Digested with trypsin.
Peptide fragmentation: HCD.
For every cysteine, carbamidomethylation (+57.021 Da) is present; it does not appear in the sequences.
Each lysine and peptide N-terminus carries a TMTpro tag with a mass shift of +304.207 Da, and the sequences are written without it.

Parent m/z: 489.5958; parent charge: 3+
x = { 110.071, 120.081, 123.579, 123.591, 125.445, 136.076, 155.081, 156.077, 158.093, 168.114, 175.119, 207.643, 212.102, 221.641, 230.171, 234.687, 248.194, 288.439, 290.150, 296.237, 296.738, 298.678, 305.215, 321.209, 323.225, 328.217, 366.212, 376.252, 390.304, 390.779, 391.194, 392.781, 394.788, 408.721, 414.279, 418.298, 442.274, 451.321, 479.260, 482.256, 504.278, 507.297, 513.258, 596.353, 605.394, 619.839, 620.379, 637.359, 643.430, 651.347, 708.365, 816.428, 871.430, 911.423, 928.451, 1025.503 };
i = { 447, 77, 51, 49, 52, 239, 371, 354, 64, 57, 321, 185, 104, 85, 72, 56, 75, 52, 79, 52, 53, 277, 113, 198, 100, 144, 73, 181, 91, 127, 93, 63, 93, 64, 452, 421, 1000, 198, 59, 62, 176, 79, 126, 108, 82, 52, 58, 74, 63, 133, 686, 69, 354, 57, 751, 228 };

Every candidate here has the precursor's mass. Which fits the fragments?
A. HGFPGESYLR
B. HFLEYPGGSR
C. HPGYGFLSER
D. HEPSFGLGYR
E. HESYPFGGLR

C, namely HPGYGFLSER.

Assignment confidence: almost certain
Explained peaks: y1 (175.12), y3 (391.19), y4 (504.28), y5 (651.35), y6 (708.37), y7 (871.43), y8 (928.45), y9 (1025.50), y9^2 (513.26), b1 (442.27), b1^2 (221.64), b3 (596.35), b3^2 (298.68), b5 (816.43), b5^2 (408.72), b6^2 (482.26), y1-NH3 (158.09), y8-NH3 (911.42), a1 (414.28), internal-PG (155.08), H immonium (110.07), F immonium (120.08), Y immonium (136.08), cleaved tag (305.22)